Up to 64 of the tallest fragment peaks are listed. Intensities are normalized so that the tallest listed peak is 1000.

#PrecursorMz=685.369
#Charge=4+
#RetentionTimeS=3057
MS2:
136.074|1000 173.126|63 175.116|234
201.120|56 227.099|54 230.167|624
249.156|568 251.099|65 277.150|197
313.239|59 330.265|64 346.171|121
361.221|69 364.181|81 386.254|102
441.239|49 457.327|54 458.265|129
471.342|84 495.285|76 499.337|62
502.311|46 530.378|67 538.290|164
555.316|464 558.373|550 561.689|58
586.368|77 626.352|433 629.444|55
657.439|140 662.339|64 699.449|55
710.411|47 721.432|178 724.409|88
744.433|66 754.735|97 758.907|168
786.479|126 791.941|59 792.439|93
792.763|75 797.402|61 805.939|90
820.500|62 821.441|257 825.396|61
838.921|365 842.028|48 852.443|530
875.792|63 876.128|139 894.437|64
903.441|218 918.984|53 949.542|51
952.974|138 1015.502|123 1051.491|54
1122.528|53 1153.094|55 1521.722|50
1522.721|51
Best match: IYSLK[TMT6plex]VEC[Carbamidomethyl]GSK[TMT6plex]YPEAPPSVR
Reliability: secure, 99%
Formula: C118[13C]8H202N28[15N]2O35S
Share of listed intensity explained: 81%
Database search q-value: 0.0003
Annotated peaks: Imm-Y (136.074) | internal SL-CO (173.126) | y1 (175.116) | internal SL (201.120) | internal PE (227.099) | tag ion (230.167) | a2 (249.156) | internal YS (251.099) | b2 (277.150) | b3-H2O (346.171) | b3 (364.181) | y4-NH3 (441.239) | internal K[TMT6plex]V (457.327) | y4 (458.265) | internal LK[TMT6plex] (471.342) | internal GSK[TMT6plex] (502.311) | y5-NH3 (538.290) | y5 (555.316) | internal SLK[TMT6plex] (558.373) | internal K[TMT6plex]VE (586.368) | y6 (626.352) | internal SLK[TMT6plex]V (657.439) | internal C[Carbamidomethyl]GSK[TMT6plex] (662.339) | internal LK[TMT6plex]VE (699.449) | internal YSLK[TMT6plex] (721.432) | y16^3 (754.735) | y12^2 (758.907) | y18^3 (821.441) | y13^2 (838.921) | y8 (852.443) | y19^3 (875.792) | y19^3 13C (876.128) | y14-H2O^2 (894.437) | y14^2 (903.441) | y15^2 (952.974) | y9 (1015.502)

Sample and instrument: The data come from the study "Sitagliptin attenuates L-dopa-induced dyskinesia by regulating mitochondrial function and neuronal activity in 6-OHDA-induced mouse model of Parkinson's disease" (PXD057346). The biological material was derived from Mus musculus. Protease used: trypsin. Mass spectrometer Orbitrap Exploris 240, fragmentation HCD.